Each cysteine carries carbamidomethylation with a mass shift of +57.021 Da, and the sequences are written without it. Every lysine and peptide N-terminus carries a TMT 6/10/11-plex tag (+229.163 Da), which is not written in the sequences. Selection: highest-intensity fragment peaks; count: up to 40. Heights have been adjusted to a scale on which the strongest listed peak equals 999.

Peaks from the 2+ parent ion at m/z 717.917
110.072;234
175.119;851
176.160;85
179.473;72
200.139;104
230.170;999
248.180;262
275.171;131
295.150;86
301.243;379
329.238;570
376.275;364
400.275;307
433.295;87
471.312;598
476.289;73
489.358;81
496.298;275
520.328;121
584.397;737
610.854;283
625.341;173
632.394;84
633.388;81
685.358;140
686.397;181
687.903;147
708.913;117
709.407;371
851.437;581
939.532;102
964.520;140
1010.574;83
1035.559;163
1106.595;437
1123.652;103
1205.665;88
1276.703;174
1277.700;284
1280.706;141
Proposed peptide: VAAIPEEALHR
Posterior probability: 0.99
Monoisotopic mass: 1433.8194 Da; Explained intensity: 71%; Backbone bonds with an ion: 9 of 10; Specificity: one end was not made by the enzyme
Explained peaks:
110.07 → immonium H
175.12 → y1
230.17 → tag ion
295.15 → y2-NH3
301.24 → a1
329.24 → b1
400.28 → b2
471.31 → b3
496.30 → y4
584.40 → b4
625.34 → y5
708.91 → p-H2O 2+
709.41 → p-NH3 2+
851.44 → y7
939.53 → b7
964.52 → y8
1010.57 → b8
1035.56 → y9
1106.60 → y10
1123.65 → b9

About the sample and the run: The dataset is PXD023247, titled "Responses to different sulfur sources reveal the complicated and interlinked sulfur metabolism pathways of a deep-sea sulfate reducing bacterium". Taxonomy: Oceanidesulfovibrio marinus. Protease: trypsin. Instrument = Q Exactive Plus; fragmentation = HCD.